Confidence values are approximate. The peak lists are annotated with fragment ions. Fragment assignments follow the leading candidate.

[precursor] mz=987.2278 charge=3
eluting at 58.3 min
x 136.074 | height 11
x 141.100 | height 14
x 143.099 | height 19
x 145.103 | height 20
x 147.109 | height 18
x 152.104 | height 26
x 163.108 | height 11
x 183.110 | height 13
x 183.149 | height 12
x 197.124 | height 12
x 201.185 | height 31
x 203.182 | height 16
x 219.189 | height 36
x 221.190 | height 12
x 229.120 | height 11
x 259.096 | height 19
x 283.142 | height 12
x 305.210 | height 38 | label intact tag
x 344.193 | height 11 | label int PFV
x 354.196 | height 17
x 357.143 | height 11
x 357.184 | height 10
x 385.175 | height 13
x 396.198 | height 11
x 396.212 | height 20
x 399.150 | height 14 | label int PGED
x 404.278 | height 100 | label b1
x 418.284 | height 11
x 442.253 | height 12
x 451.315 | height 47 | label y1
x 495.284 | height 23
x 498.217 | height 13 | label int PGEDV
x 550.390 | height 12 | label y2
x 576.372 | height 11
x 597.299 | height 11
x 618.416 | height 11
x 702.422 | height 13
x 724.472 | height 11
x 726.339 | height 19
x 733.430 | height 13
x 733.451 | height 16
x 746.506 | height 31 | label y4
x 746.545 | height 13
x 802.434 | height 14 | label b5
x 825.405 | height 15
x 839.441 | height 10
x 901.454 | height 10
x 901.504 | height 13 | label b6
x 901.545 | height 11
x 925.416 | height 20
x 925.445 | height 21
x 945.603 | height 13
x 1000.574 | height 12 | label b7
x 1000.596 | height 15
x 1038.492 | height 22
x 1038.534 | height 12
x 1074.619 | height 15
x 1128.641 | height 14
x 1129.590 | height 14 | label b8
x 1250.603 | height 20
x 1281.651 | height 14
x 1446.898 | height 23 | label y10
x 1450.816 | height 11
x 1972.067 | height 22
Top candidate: (itraq8)-VPGEDVVEVVVSPPFVFLPVVK(itraq8), probability 90%
Theoretical neutral mass: 2958.7295 Da
Precursor error: -23.0 ppm
Backbone bonds with an ion: 9 of 21

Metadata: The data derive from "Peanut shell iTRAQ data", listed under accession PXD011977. Derived from Arachis hypogaea. Conditions of this sample: run type: fraction series; material: shell; extract: high-pH reversed-phase peptide fraction; itraq channels: mixed treatment conditions. The digesting enzyme was trypsin. Mass spectrometer: TripleTOF 5600.